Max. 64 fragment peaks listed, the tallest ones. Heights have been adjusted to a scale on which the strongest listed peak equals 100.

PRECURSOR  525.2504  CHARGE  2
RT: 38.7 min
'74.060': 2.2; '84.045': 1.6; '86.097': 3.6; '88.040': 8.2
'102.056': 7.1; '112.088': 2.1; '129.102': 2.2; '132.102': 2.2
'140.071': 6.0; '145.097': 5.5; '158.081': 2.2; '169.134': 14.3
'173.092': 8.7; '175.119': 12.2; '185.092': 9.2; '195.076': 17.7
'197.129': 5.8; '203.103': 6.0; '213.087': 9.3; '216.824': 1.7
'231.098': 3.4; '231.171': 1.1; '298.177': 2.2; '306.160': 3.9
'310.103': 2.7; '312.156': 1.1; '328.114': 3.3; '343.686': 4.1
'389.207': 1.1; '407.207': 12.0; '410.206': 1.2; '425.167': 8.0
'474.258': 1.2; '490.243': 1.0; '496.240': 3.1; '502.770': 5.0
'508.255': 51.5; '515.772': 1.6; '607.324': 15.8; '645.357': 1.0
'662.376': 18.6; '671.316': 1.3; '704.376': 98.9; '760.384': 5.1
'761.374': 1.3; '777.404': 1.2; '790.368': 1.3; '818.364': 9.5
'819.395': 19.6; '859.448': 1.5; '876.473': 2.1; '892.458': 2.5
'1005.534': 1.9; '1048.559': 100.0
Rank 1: ETDPVTTMR (confident)
PTMs: none
Chemical formula: C42H72N12O17S
Monoisotopic mass: 1048.4859 Da
Precursor error: +0.3 ppm
Explained intensity: 53%
Bond coverage: 7 of 8
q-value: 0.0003
Source protein: Hydroxyacylglutathione hydrolase, mitochondrial (HAGH, Q16775)
Position in protein: 286-294
Stretches of unproven order: E1-T2
Annotated peaks:
'74.060': 2.2 immonium T; '84.045': 1.6 immonium E-H2O; '86.097': 3.6 none; '88.040': 8.2 immonium D
'102.056': 7.1 a(1); '112.088': 2.1 immonium R-NH3; '129.102': 2.2 none; '132.102': 2.2 none
'140.071': 6.0 none; '145.097': 5.5 none; '158.081': 2.2 none; '169.134': 14.3 internal-PV-CO
'173.092': 8.7 none; '175.119': 12.2 y(1); '185.092': 9.2 none; '195.076': 17.7 none
'197.129': 5.8 internal-PV; '203.103': 6.0 a(2); '213.087': 9.3 b(2)-H2O; '216.824': 1.7 none
'231.098': 3.4 b(2); '231.171': 1.1 none; '298.177': 2.2 internal-PVT; '306.160': 3.9 y(2)
'310.103': 2.7 none; '312.156': 1.1 internal-DPV; '328.114': 3.3 b(3)-H2O; '343.686': 4.1 y(6)-H2O 2+
'389.207': 1.1 none; '407.207': 12.0 y(3); '410.206': 1.2 y(7) 2+; '425.167': 8.0 b(4)-H2O
'474.258': 1.2 none; '490.243': 1.0 y(4)-H2O; '496.240': 3.1 none; '502.770': 5.0 none
'508.255': 51.5 y(4); '515.772': 1.6 none; '607.324': 15.8 y(5); '645.357': 1.0 none
'662.376': 18.6 none; '671.316': 1.3 none; '704.376': 98.9 y(6); '760.384': 5.1 none
'761.374': 1.3 none; '777.404': 1.2 none; '790.368': 1.3 none; '818.364': 9.5 none
'819.395': 19.6 none; '859.448': 1.5 none; '876.473': 2.1 none; '892.458': 2.5 none
'1005.534': 1.9 none; '1048.559': 100.0 none

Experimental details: The sample was sourced from Homo sapiens. Recorded for this sample: extract: MHC class I immunoprecipitated peptides. Proteolytic digestion was not part of the sample preparation. Acquisition was done on orbitrap.